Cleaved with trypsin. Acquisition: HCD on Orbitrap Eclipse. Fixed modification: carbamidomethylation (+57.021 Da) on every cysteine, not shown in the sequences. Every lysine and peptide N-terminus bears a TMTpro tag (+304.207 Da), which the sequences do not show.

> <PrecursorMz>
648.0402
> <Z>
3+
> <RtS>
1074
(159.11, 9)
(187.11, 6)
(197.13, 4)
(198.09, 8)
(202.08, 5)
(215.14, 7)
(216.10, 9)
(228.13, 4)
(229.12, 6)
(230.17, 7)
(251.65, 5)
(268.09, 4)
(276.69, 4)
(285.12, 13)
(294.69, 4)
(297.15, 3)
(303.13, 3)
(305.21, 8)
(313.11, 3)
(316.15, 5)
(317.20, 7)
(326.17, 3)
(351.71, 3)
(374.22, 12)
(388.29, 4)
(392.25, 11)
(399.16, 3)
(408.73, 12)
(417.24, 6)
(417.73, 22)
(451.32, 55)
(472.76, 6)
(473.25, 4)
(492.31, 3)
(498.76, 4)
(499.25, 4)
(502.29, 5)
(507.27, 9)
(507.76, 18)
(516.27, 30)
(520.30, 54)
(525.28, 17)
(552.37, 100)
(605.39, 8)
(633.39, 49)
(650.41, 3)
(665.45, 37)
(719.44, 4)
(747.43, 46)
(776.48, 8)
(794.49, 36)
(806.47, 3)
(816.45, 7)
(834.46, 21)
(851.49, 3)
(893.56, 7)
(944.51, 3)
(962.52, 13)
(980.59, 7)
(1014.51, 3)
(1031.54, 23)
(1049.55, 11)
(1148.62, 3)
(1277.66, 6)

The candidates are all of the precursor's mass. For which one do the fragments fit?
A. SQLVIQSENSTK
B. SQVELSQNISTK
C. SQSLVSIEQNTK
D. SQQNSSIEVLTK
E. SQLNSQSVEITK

Answer E: SQLNSQSVEITK. Counting the matched b and y ions gives 6 for A, 5 for B, 5 for C, 9 for D and 16 for E.

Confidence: very high
Labelled peaks:
ion	m/z
y(2)	552.37
y(1)	451.32
b(2)	520.30
b(3)	633.39
b(4)	747.43
y(3)	665.45
y(4)	794.49
b(7)-H2O	1031.54
b(5)	834.46
internal-SQS-H2O	285.12
b(6)	962.52
b(1)	392.25
b(7)	1049.55
internal-SV-CO	159.11
internal-SQ	216.10
y(4)-H2O	776.48
internal-SQ-H2O	198.09
a(3)	605.39
tag ion	305.21
internal-IT	215.14
y(6)	980.59
y(5)	893.56
b(5)-H2O	816.45
internal-SV	187.11
b(9)	1277.66
internal-VE	229.12
internal-SVE	316.15
b(2)-H2O	502.29
internal-NS	202.08
internal-LN	228.13
y(2)++	276.69
a(4)	719.44
internal-IT-H2O	197.13
internal-SQS	303.13
b(6)-H2O	944.51
a(5)	806.47
a(2)	492.31
b(8)	1148.62